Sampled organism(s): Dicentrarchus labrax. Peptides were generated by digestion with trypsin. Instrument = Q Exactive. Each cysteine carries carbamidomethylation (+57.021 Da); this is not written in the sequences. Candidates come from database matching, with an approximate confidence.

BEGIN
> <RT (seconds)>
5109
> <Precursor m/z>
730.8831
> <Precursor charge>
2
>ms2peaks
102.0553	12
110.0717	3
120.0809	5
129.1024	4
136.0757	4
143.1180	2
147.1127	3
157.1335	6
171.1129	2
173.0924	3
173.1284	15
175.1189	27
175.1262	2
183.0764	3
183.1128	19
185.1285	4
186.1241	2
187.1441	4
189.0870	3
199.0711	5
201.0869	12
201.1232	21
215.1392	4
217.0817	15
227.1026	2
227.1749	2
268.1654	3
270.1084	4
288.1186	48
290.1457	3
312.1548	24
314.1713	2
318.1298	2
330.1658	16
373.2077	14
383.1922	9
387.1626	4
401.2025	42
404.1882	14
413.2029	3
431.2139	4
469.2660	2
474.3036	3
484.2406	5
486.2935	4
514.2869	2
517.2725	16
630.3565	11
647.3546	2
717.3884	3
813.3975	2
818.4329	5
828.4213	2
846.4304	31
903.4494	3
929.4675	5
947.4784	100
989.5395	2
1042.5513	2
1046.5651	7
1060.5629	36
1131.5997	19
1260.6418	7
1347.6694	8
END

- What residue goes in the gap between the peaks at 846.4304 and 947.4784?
  The difference is 101.0480, which corresponds to threonine (T), residue mass 101.0477.

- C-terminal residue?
  Arginine (R).

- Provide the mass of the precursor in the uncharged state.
  1459.752 Da. Working: subtract the proton mass 1.00728 from the m/z, then multiply by 2.

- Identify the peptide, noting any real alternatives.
  ISEAITDTLINDR (prob. 0.99)

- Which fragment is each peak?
  imm E = 102.0553, internal AI-CO = 157.1335, internal EA-CO = 173.0924, a2 = 173.1284, y1 = 175.1189, internal EA-H2O = 183.0764, b2-H2O = 183.1128, internal AI = 185.1285, internal IT-CO = 187.1441, internal SE-CO = 189.0870, internal SE-H2O = 199.0711, internal EA = 201.0869, b2 = 201.1232, internal IT = 215.1392, internal SE = 217.0817, internal LI = 227.1749, internal SEA-H2O = 270.1084, internal SEA = 288.1186, y2 = 290.1457, b3-H2O = 312.1548, internal EAI = 314.1713, internal TDT = 318.1298, b3 = 330.1658, a4 = 373.2077, b4-H2O = 383.1922, y3-NH3 = 387.1626, b4 = 401.2025, y3 = 404.1882, internal ITDT = 431.2139, a5 = 486.2935, b5 = 514.2869, y4 = 517.2725, y5 = 630.3565, b8-H2O = 813.3975, y7-H2O = 828.4213, y7 = 846.4304, y8-H2O = 929.4675, y8 = 947.4784, y9-H2O = 1042.5513, y9 = 1060.5629, y10 = 1131.5997, y11 = 1260.6418, y12 = 1347.6694

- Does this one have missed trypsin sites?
  None.

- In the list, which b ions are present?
  b2, b3, b4 and b5.

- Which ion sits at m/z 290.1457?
  m/z 290.1457 is assigned as y2, that is, the last 2 residues (DR), charge 1+.